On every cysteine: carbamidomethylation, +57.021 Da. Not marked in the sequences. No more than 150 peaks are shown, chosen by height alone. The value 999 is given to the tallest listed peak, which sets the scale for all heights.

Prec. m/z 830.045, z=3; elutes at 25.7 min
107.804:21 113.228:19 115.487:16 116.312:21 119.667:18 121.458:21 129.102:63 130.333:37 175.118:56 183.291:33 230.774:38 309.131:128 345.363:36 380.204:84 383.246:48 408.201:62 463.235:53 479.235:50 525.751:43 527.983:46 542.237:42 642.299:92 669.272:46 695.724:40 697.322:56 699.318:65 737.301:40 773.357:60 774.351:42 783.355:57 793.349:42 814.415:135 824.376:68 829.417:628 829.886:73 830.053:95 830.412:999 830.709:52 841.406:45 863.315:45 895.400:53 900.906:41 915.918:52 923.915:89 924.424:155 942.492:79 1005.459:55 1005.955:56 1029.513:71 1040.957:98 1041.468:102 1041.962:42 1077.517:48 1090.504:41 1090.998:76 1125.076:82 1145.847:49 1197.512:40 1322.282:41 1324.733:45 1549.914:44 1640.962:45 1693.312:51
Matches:
1. GGGHVAYGPQGNGCFSQGYYQKR [high, 99%]
Elemental formula: C108H154N34O33S
Monoisotopic mass: 2487.1138 Da
Explained intensity: 33%
Bond coverage: 11 of 22
Order not shown by the fragments: G1-H4, P9-Q10, G11-N12, G13-F15, G18-K22
Assigned peaks: 175.12 = y1, 814.42 = y6, 942.49 = y7, 1029.51 = y8, 697.32 = y11^2, 895.40 = y15^2, 923.92 = y16^2, 1005.46 = y17^2, 1040.96 = y18^2, 1090.50 = y19^2, 309.13 = b4, 408.20 = b5, 479.24 = b6, 642.30 = b7, 699.32 = b8, 924.42 = b10, 463.24 = y7-NH3^2, 774.35 = y13-NH3^2, 380.20 = a5, 824.38 = parent-NH3^3, 1005.96 = y17^2 M+1, 1091.00 = y19^2 M+1

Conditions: Sample conditions: run type: standard. Fragmentation = HCD. The peptides are synthetic standards.